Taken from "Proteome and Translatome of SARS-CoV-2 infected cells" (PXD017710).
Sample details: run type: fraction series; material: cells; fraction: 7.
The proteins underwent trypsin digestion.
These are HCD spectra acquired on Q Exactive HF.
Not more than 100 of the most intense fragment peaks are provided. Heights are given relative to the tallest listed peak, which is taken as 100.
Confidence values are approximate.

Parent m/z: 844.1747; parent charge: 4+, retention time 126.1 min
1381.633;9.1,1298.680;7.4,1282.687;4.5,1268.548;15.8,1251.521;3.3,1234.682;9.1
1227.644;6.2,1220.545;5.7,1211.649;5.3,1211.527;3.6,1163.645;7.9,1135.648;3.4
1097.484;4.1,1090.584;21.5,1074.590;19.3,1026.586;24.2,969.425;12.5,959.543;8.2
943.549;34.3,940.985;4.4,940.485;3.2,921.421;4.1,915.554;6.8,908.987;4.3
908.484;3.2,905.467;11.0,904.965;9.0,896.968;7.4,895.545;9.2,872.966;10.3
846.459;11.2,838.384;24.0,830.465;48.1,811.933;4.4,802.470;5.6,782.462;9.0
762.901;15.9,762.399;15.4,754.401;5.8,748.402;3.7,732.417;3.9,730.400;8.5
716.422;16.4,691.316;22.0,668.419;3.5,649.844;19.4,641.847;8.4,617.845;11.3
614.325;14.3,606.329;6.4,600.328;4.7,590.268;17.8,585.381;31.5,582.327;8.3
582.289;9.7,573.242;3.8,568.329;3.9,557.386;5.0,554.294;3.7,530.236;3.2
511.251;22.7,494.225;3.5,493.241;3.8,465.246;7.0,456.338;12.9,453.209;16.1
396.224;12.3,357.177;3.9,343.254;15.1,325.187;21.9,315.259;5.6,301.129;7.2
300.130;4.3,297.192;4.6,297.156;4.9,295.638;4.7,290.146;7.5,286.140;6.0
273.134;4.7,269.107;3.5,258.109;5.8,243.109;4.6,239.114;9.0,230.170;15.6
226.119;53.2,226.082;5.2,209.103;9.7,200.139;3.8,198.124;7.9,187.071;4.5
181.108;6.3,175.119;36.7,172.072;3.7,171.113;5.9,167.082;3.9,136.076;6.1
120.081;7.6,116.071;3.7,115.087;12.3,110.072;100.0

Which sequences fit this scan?
[+229.1629]-LLEMNLM[+15.9949]HAPQVADAILGNQMFTHYDR
Match probability: 0.95
Alternative assignments: -

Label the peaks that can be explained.
110.072 is immonium H; 120.081 is immonium F; 136.076 is immonium Y; 171.113 is int(VA); 172.072 is int(GN); 175.119 is y1; 181.108 is int(HA-CO); 187.071 is int(AD); 198.124 is int(PQ-CO); 209.103 is int(HA); 226.119 is int(PQ); 230.170 is intact tag; 239.114 is int(TH); 243.109 is int(NQ); 258.109 is int(ADA); 273.134 is int(HY-CO); 286.140 is int(VAD); 290.146 is y2; 295.638 is y4++; 297.156 is int(APQ); 300.130 is int(GNQ); 301.129 is int(HY); 315.259 is a1; 325.187 is int(PQV); 343.254 is b1; 357.177 is int(VADA); 396.224 is int(APQV); 453.209 is y3; 456.338 is b2; 511.251 is int(PQVAD); 557.386 is a3; 573.242 is y4-NH3; 582.289 is int(PQVADA); 585.381 is b3; 590.268 is y4; 614.325 is b8++; 649.844 is b9++; 691.316 is y5; 716.422 is b4; 762.399 is b11++; 762.901 is b11++ isotope; 802.470 is a5; 811.933 is b12++; 830.465 is b5; 838.384 is y6; 904.965 is b14++; 905.467 is b14++ isotope; 915.554 is a6; 940.485 is b15++; 940.985 is b15++ isotope; 943.549 is b6; 969.425 is y7; 1026.586 is b7-CH4SO; 1090.584 is b7; 1097.484 is y8; 1163.645 is b8-CH4SO; 1211.527 is y9; 1227.644 is b8; 1234.682 is b9-CH4SO; 1251.521 is y10-NH3; 1268.548 is y10; 1298.680 is b9; 1381.633 is y11